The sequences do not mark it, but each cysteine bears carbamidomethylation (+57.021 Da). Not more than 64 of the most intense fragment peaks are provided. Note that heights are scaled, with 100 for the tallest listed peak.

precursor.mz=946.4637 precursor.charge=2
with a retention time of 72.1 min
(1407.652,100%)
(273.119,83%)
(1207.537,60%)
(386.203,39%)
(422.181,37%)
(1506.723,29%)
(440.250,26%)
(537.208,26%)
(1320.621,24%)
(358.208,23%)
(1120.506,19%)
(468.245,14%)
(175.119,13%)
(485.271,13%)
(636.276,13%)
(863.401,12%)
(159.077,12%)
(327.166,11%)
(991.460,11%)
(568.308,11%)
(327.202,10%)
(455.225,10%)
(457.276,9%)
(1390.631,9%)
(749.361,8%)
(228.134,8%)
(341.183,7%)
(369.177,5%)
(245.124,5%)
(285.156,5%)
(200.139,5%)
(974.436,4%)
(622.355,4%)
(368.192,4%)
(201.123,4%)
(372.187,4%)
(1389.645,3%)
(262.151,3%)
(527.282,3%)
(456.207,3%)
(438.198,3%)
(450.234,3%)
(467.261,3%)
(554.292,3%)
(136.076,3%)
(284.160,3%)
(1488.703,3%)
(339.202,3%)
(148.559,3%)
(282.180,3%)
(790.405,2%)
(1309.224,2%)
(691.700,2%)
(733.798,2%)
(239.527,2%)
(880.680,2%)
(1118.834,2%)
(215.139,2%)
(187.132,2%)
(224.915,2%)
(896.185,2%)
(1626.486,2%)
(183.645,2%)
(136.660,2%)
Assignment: TGNLVSLSEQNLVDCSR, near certain, 99%
Modifications: only the fixed ones
Formula: C76H130N24O30S
Calculated monoisotopic mass: 1890.9105 Da
Error: +1.2 ppm
Matched intensity: 82%
Backbone bonds with an ion: 15 of 16
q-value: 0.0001
Neutral mass: 1890.913 Da
Residues the ladder does not order: T1-G2
Fragment annotation: 159.077 = b_2, 175.119 = y_1, 200.139 = internal NL-CO, 201.123 = internal SL, 228.134 = internal NL, 245.124 = a_3, 262.151 = y_2, 273.119 = b_3, 285.156 = internal GNL, 327.202 = internal NLV, 358.208 = a_4, 368.192 = b_4-H2O, 369.177 = b_4-NH3, 386.203 = b_4, 422.181 = y_3, 457.276 = a_5, 467.261 = b_5-H2O, 468.245 = b_5-NH3, 485.271 = b_5, 537.208 = y_4, 554.292 = b_6-H2O, 636.276 = y_5, 749.361 = y_6, 863.401 = y_7, 974.436 = y_8-NH3, 991.460 = y_8, 1120.506 = y_9, 1207.537 = y_10, 1320.621 = y_11, 1389.645 = y_12-H2O, 1390.631 = y_12-NH3, 1407.652 = y_12, 1488.703 = y_13-H2O, 1506.723 = y_13

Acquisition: Protease: trypsin. The measurements were made on Q Exactive.